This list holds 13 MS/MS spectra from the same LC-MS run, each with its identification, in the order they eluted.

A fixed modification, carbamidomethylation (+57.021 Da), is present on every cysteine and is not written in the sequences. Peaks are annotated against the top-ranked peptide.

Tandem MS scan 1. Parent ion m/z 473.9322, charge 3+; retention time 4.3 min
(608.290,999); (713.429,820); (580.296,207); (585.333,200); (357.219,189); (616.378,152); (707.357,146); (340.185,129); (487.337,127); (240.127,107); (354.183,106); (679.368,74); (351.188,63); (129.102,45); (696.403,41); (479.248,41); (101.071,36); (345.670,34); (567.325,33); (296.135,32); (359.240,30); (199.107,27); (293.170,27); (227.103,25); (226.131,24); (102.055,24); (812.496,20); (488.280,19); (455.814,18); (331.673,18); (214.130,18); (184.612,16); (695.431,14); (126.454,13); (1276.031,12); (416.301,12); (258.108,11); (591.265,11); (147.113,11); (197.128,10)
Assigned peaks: [(147.11, "y1+"), (416.30, "y3+"), (487.34, "y4+"), (616.38, "y5+"), (713.43, "y6+"), (357.22, "y6++"), (812.50, "y7+"), (214.13, "b2+"), (351.19, "b3+"), (479.25, "b4+"), (240.13, "b4++"), (608.29, "b5+"), (707.36, "b6+"), (354.18, "b6++"), (129.10, "y1-H2O+"), (695.43, "y6-H2O+"), (696.40, "y6-NH3+"), (591.27, "b5-NH3+"), (296.14, "b5-NH3++"), (345.67, "b6-NH3++"), (580.30, "a5+"), (679.37, "a6+"), (197.13, "int VP"), (199.11, "int PE-CO"), (227.10, "int PE"), (258.11, "int QE"), (567.33, "int PEALR"), (101.07, "immonium Q"), (102.06, "immonium E")]
Candidate sequences:
- GRHQEVPEALRK: 0.99
Chemical formula: C60H102N22O18 | Matched intensity: 87% | Order not fixed by the main ion series: G1-R2, L10-R11

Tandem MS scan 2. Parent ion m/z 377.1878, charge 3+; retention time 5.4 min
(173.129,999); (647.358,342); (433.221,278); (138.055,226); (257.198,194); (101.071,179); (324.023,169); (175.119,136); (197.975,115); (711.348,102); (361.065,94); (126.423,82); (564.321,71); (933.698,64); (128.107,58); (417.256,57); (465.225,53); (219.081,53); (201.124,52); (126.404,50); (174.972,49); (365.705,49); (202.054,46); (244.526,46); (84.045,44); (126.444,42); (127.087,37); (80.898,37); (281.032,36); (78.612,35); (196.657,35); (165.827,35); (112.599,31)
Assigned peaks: [(175.12, "y1+"), (417.26, "y3+"), (564.32, "y4+"), (711.35, "y5+"), (465.23, "y7++"), (201.12, "b2+"), (647.36, "y5-CH4SO+"), (433.22, "y7-CH4SO++"), (173.13, "a2+")]
Candidate sequences:
- TVAM[Oxidation]M[Oxidation]FNKR: 0.99
Chemical formula: C47H80N14O14S2 | Matched intensity: 54% | Order not fixed by the main ion series: T1-V2, A3-M4, N7-K8

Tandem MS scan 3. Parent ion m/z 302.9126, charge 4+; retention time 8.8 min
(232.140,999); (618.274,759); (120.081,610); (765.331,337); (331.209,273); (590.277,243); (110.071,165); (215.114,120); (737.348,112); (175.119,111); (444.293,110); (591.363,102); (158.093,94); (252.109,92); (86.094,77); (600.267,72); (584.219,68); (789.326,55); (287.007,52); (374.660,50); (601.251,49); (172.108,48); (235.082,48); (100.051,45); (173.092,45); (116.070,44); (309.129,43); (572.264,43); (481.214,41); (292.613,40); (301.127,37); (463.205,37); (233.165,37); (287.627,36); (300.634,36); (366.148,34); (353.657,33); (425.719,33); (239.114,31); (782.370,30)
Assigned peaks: [(175.12, "y1+"), (232.14, "y2+"), (331.21, "y3+"), (444.29, "y4+"), (591.36, "y5+"), (252.11, "b2+"), (309.13, "b3+"), (481.21, "b5+"), (618.27, "b6+"), (158.09, "y1-NH3+"), (215.11, "y2-NH3+"), (235.08, "b2-NH3+"), (463.21, "b5-H2O+"), (600.27, "b6-H2O+"), (601.25, "b6-NH3+"), (300.63, "b6-H2O++"), (301.13, "b6-NH3++"), (374.66, "b7-NH3++"), (590.28, "a6+"), (173.09, "int AT"), (239.11, "int TH"), (86.09, "immonium L/I"), (110.07, "immonium H"), (120.08, "immonium F")]
Candidate sequences:
- NHGATHFIVGR: 0.99
Chemical formula: C53H81N19O14 | Matched intensity: 80% | Order not fixed by the main ion series: N1-H2, A4-T5

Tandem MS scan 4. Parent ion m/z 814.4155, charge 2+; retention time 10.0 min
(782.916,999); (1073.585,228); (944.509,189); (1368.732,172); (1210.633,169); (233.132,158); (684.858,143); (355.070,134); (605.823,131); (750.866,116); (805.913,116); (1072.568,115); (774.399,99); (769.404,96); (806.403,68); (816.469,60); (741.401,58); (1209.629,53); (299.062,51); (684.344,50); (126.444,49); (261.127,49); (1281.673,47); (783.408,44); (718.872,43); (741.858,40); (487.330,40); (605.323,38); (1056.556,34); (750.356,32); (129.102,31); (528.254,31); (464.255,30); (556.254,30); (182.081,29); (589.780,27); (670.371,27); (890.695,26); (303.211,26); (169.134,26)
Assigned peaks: [(303.21, "y2+"), (487.33, "y4+"), (944.51, "y8+"), (1072.57, "y9+"), (1209.63, "y10+"), (605.32, "y10++"), (684.34, "y12++"), (261.13, "b2+"), (556.25, "b5+"), (129.10, "y1-H2O+"), (464.26, "y8-NH3++"), (233.13, "a2+"), (528.25, "a5+")]
Candidate sequences:
- M[Oxidation]ISAHQEAQEALRK: 0.90
Chemical formula: C67H114N22O23S | Matched intensity: 22% | Order not fixed by the main ion series: M1-I2, S3-A4, E7-E10, A11-L12, R13-K14

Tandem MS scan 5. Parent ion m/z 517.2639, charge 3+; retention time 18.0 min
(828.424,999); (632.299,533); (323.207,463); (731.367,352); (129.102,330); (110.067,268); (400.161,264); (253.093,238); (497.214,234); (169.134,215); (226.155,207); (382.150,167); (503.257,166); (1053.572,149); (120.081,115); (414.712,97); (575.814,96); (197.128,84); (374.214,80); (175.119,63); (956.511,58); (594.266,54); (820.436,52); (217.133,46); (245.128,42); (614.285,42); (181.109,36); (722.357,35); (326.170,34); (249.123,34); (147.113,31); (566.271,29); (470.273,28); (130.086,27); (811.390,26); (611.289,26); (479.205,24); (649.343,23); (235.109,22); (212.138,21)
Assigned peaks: [(175.12, "y1+"), (374.21, "y3+"), (503.26, "y4+"), (632.30, "y5+"), (731.37, "y6+"), (828.42, "y7+"), (414.71, "y7++"), (956.51, "y8+"), (1053.57, "y9+"), (575.81, "y10++"), (649.34, "y11++"), (253.09, "b2+"), (400.16, "b3+"), (497.21, "b4+"), (594.27, "b5+"), (722.36, "b6+"), (614.29, "y5-H2O+"), (811.39, "y7-NH3+"), (382.15, "b3-H2O+"), (479.21, "b4-H2O+"), (566.27, "a5+"), (169.13, "int PV-CO"), (197.13, "int PV"), (217.13, "int FP-CO"), (226.16, "int PK"), (245.13, "int FP"), (323.21, "int PPK"), (326.17, "int PVE"), (470.27, "int FPPK"), (120.08, "immonium F")]
Candidate sequences:
- HDFPPKPVEEAQR: 0.99
Chemical formula: C69H104N20O21 | Matched intensity: 85% | Order not fixed by the main ion series: H1-D2, A11-Q12

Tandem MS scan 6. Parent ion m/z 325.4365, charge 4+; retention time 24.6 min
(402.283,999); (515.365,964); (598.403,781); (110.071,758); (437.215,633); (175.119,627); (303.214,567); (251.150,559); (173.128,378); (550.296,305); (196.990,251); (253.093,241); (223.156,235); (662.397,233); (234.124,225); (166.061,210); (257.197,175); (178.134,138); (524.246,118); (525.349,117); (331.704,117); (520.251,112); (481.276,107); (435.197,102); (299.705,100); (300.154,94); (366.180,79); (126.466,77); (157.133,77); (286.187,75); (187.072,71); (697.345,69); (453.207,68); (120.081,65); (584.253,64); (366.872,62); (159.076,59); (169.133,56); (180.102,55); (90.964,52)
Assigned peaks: [(175.12, "y1+"), (303.21, "y2+"), (402.28, "y3+"), (515.37, "y4+"), (662.40, "y5+"), (331.70, "y5++"), (481.28, "y8++"), (366.87, "y9+++"), (453.21, "b4+"), (524.25, "b5+"), (286.19, "y2-NH3+"), (598.40, "y5-CH4SO+"), (299.71, "y5-CH4SO++"), (435.20, "b4-H2O+"), (173.13, "a2+"), (159.08, "int DA-CO"), (187.07, "int DA"), (223.16, "int LH-CO"), (251.15, "int LH"), (253.09, "int HD"), (300.15, "int DAI"), (437.22, "int LHDA"), (110.07, "immonium H")]
Candidate sequences:
- SLHDAIM[Oxidation]IVKR: 0.99
Chemical formula: C56H99N17O16S | Matched intensity: 79% | Order not fixed by the main ion series: S1-L2

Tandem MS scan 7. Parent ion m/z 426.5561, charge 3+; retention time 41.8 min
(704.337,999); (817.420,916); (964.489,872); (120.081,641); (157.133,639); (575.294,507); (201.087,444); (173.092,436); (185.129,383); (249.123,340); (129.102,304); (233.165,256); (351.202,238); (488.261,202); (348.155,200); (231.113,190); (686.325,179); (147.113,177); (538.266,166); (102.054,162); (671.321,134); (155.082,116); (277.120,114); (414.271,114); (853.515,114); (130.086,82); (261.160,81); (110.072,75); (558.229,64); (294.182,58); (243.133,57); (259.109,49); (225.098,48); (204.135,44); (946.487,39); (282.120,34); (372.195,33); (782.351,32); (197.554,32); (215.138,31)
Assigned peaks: [(147.11, "y1+"), (294.18, "y2+"), (351.20, "y3+"), (488.26, "y4+"), (575.29, "y5+"), (704.34, "y6+"), (817.42, "y7+"), (964.49, "y8+"), (185.13, "b2+"), (129.10, "y1-H2O+"), (130.09, "y1-NH3+"), (686.33, "y6-H2O+"), (946.49, "y8-H2O+"), (538.27, "y9-H2O++"), (157.13, "a2+"), (173.09, "int AE-CO"), (201.09, "int AE"), (215.14, "int LE-CO"), (225.10, "int SH"), (233.17, "int FL-CO"), (243.13, "int LE"), (249.12, "int EF-CO"), (259.11, "int EF-H2O"), (261.16, "int FL"), (277.12, "int EF"), (282.12, "int SHG"), (348.16, "int AEF"), (102.05, "immonium E"), (110.07, "immonium H"), (120.08, "immonium F")]
Candidate sequences:
- IAEFLESHGFK: 0.99
Chemical formula: C60H88N14O17 | Matched intensity: 91% | Order not fixed by the main ion series: I1-A2

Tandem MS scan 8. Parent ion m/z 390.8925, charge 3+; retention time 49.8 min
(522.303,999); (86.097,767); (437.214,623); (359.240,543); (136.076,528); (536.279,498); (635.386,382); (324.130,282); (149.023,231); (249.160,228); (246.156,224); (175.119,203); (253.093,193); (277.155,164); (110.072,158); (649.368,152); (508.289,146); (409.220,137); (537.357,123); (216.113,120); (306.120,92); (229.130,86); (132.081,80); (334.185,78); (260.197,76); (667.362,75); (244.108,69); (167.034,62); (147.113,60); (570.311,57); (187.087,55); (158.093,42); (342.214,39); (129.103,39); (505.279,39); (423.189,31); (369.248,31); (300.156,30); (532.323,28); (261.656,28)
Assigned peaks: [(175.12, "y1+"), (246.16, "y2+"), (359.24, "y3+"), (522.30, "y4+"), (261.66, "y4++"), (635.39, "y5+"), (253.09, "b2+"), (324.13, "b3+"), (437.21, "b4+"), (536.28, "b5+"), (649.37, "b6+"), (158.09, "y1-NH3+"), (229.13, "y2-NH3+"), (342.21, "y3-NH3+"), (505.28, "y4-NH3+"), (306.12, "b3-H2O+"), (409.22, "a4+"), (508.29, "a5+"), (249.16, "int LY-CO"), (277.16, "int LY"), (300.16, "int DAL"), (86.10, "immonium L/I"), (110.07, "immonium H"), (136.08, "immonium Y")]
Candidate sequences:
- HDALVLYLAR: 0.99
Chemical formula: C54H87N15O14 | Matched intensity: 84% | Order not fixed by the main ion series: H1-D2

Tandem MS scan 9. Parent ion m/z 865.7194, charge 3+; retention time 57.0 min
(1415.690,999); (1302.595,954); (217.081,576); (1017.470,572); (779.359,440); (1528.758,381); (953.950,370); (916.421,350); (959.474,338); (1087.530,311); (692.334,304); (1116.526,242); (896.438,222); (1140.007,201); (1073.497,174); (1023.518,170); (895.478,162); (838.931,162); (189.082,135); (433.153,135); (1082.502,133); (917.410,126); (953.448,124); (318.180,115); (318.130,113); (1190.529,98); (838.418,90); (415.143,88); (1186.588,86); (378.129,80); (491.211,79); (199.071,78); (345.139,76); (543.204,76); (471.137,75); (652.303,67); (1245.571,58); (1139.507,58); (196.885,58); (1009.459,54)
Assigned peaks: [(692.33, "y8+"), (779.36, "y9+"), (916.42, "y10+"), (1017.47, "y11+"), (1116.53, "y12+"), (1245.57, "y13+"), (1302.60, "y14+"), (1415.69, "y15+"), (1528.76, "y16+"), (838.42, "y17++"), (953.45, "y19++"), (1139.51, "y22++"), (217.08, "b2+"), (318.13, "b3+"), (433.15, "b4+"), (1009.46, "y20-NH3++"), (1073.50, "y21-NH3++"), (199.07, "b2-H2O+"), (415.14, "b4-H2O+"), (543.20, "b5-H2O+"), (189.08, "a2+"), (345.14, "int TDQ"), (378.13, "int DDF"), (491.21, "int DDFI")]
Candidate sequences:
- TDTDQEDDFILGEVTHSGTGGSSAR: 0.99
Chemical formula: C105H163N31O46 | Matched intensity: 70% | Order not fixed by the main ion series: T1-D2, Q5-E6, G18-R25

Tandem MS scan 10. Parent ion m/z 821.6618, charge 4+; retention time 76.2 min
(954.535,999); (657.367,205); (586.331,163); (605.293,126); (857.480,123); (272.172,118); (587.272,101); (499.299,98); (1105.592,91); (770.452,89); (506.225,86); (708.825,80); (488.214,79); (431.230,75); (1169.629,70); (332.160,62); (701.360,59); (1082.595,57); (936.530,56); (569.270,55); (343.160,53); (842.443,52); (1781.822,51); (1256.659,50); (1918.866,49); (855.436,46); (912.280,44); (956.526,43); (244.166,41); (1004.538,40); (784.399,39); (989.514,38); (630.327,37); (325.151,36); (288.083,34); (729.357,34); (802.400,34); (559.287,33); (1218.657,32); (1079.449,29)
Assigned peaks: [(272.17, "y2+"), (499.30, "y5+"), (586.33, "y6+"), (657.37, "y7+"), (770.45, "y8+"), (857.48, "y9+"), (954.54, "y10+"), (1082.60, "y11+"), (1169.63, "y12+"), (1256.66, "y13+"), (343.16, "b4+"), (506.23, "b5+"), (605.29, "b6+"), (936.53, "y10-H2O+"), (325.15, "b4-H2O+"), (488.21, "b5-H2O+"), (332.16, "int PAY"), (431.23, "int PAYV"), (559.29, "int PSNLF"), (630.33, "int PSNLFA")]
Candidate sequences:
- SSPAYVPSNLFAATATTSSSSSSQPSLASGGIPR: 0.90
Chemical formula: C140H223N39O52 | Matched intensity: 72% | Order not fixed by the main ion series: S1-A4, P7-S21, G30-I32, P33-R34

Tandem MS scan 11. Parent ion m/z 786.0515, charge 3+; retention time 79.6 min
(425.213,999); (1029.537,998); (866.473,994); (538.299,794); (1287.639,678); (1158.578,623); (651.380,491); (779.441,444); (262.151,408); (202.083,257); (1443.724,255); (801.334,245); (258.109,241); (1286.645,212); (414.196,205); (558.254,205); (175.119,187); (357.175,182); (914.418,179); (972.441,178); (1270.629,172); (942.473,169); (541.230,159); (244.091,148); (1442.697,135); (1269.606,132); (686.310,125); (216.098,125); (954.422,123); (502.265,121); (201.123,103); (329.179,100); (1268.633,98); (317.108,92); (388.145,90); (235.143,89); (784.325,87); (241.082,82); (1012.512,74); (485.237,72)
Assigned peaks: [(175.12, "y1+"), (262.15, "y2+"), (425.21, "y3+"), (538.30, "y4+"), (651.38, "y5+"), (779.44, "y6+"), (866.47, "y7+"), (1029.54, "y8+"), (1158.58, "y9+"), (1286.65, "y10+"), (202.08, "b2+"), (317.11, "b3+"), (388.15, "b4+"), (558.25, "b6+"), (686.31, "b7+"), (801.33, "b8+"), (914.42, "b9+"), (1012.51, "y8-NH3+"), (1268.63, "y10-H2O+"), (1269.61, "y10-NH3+"), (541.23, "b6-NH3+"), (954.42, "b10-NH3+"), (216.10, "int SQ"), (244.09, "int QD"), (258.11, "int QE"), (329.18, "int SQL"), (357.18, "int LQD"), (414.20, "int GLQD")]
Candidate sequences:
- NSDAGLQDIGVQEYSQLLYSR: 0.99
Chemical formula: C101H158N28O37 | Matched intensity: 81% | Order not fixed by the main ion series: N1-S2, G5-L6, G10-V11

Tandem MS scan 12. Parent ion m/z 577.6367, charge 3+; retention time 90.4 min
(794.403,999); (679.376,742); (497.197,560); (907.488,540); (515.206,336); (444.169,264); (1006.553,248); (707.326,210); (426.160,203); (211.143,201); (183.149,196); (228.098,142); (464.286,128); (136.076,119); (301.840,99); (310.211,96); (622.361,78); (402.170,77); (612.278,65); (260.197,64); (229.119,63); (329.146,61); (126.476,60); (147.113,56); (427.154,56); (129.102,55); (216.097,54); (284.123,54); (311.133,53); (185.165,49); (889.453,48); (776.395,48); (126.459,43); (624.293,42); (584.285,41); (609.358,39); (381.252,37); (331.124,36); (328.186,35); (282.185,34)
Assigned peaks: [(147.11, "y1+"), (260.20, "y2+"), (464.29, "y4+"), (622.36, "y6+"), (679.38, "y7+"), (794.40, "y8+"), (907.49, "y9+"), (1006.55, "y10+"), (228.10, "b2+"), (329.15, "b3+"), (444.17, "b4+"), (515.21, "b5+"), (129.10, "y1-H2O+"), (776.40, "y8-H2O+"), (311.13, "b3-H2O+"), (426.16, "b4-H2O+"), (497.20, "b5-H2O+"), (183.15, "int PI-CO"), (211.14, "int PI"), (216.10, "int NT"), (229.12, "int LD"), (284.12, "int DAP"), (310.21, "int PIV"), (328.19, "int VLD"), (331.12, "int NTD"), (381.25, "int APIV")]
Candidate sequences:
- [Acetyl]-ANTDAPIVLDGGTGFLK: 0.99
Chemical formula: C77H123N19O26 | Matched intensity: 85% | Order not fixed by the main ion series: A1-N2, P6-I7, G12-T13, G14-F15

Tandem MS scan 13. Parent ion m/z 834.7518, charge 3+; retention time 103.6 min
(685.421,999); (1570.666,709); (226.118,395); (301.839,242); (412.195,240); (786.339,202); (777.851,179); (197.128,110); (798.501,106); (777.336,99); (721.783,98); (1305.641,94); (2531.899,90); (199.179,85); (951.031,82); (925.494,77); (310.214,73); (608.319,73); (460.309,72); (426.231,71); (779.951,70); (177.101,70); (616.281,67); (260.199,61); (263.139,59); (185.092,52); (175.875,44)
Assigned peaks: [(260.20, "y2+"), (460.31, "y4+"), (685.42, "y6+"), (798.50, "y7+"), (616.28, "b5+"), (925.49, "b8+"), (412.20, "b4-H2O+"), (177.10, "a2+"), (426.23, "int LPQS"), (608.32, "int PQWPV")]
Candidate sequences:
- GFPQWPVIICDEDM[Oxidation]LPQSLIK: 0.90
Chemical formula: C114H176N26O33S2 | Matched intensity: 41% | Order not fixed by the main ion series: G1-W5, P6-I8, I9-M14, P16-Q17, S18-L19, I20-K21

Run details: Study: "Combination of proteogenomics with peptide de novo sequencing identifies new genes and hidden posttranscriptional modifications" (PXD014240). The analysed material came from Sordaria macrospora. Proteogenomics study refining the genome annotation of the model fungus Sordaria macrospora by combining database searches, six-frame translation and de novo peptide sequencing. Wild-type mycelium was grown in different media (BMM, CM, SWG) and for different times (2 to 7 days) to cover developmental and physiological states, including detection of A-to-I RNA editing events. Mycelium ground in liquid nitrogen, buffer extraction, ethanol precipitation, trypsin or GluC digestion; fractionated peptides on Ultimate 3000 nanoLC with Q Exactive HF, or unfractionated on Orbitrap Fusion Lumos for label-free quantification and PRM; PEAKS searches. The enzyme used for digestion was trypsin.